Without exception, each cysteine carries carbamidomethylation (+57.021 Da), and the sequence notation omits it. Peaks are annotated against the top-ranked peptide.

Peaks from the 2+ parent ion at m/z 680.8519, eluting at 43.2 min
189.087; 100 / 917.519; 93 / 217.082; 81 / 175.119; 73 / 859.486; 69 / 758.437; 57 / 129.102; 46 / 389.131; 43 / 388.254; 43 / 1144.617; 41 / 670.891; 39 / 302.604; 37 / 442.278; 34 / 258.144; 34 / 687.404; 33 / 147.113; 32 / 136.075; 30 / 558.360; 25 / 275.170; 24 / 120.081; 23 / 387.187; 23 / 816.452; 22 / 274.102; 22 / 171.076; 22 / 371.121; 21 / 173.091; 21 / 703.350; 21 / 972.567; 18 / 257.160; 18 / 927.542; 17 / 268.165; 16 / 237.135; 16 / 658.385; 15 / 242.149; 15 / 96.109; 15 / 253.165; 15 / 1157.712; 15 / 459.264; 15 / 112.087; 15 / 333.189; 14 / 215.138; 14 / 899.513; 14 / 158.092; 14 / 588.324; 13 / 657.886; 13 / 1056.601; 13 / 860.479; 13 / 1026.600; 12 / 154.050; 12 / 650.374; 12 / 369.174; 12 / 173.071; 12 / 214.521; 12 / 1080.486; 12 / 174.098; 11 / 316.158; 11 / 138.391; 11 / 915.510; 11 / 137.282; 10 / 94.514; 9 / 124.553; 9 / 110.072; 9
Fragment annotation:
129.102 → y1-18
147.113 → y1
189.087 → a2
215.138 → int LT
217.082 → b2
242.149 → int IQ
257.160 → y2-18
258.144 → y2-17
274.102 → b3
275.170 → y2
371.121 → b4-18
387.187 → int GDLT
388.254 → y3
389.131 → b4
558.360 → y5
687.404 → y6
758.437 → y7
859.486 → y8
972.567 → y9
1144.617 → y11
Candidate sequences:
1. SEGDLTAEGIIQK	99%
Chemical formula: C57H97N15O23 | Monoisotopic mass: 1359.6882 Da | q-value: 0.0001 | Species: Aspergillus brasiliensis | Measured neutral mass: 1359.689 Da
Looks chimeric with: ATLRPLQFVSAR (2+, m/z 679.90): b2 173.091, y1 175.119, y3 333.189, b4 442.278, y8 917.519, b8 927.542, b9 1026.600

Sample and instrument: Species: Aspergillus brasiliensis CBS 101740. The protease here was trypsin. Note that the instrument was Q Exactive HF.